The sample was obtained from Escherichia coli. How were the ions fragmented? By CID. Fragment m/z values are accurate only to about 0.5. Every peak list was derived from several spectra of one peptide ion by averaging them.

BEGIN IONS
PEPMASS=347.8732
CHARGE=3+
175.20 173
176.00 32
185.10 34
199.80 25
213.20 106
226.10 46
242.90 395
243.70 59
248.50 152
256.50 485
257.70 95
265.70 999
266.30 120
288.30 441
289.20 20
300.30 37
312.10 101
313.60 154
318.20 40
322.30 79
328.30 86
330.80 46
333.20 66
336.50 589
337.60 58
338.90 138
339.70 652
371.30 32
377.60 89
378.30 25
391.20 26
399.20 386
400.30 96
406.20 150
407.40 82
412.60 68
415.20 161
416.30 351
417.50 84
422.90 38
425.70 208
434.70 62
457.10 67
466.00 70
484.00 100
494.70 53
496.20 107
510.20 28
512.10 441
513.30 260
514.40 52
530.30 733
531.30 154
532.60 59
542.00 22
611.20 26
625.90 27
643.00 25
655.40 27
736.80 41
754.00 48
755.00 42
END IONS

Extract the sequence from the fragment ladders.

Precursor at m/z 347.8732 and 3+, hence neutral mass 1040.598 Da.

y ions read from the C-terminal end; the starting point is water plus a proton (19.018):
y1 175.20: +156.18 = R
y2 288.30: +113.10 = L/I
y3 416.30: +128.00 = K/Q
y4 530.30: +114.00 = N
Delta mass, final y ion to intact peptide (MH+): 511.31 = residues not identified by this step

b ions: N-terminus first, starting mass one proton (1.007):
b2 213.20: +212.19 = a gap (could be D + P, or L/I + V, in either order)
b3 328.30: +115.10 = D
b4 399.20: +70.90 = A

Between the cleavages of b 399.20 and y 530.30, by the precursor mass: 113.11 = L/I

Reading, N- to C-terminus: [212.19 Da]DALN(K/Q)LR (unresolved stretches are given as masses). Mass does not tell L from I, so L stands for either.

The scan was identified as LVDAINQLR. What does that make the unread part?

The gap of 212.19 is LV, calculated 212.152.
Its calculated mass is 1040.598 Da, and the precursor gives 1040.598.

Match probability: 99%
Assignments: 175.20: y1+; 288.30: y2+; 416.30: y3+; 530.30: y4+; 265.70: y4++; 322.30: y5++; 415.20: y7++; 213.20: b2+; 328.30: b3+; 399.20: b4+; 256.50: b5++; 377.60: b7++; 300.30: a3+; 400.30: b4+ isotope; 531.30: y4+ isotope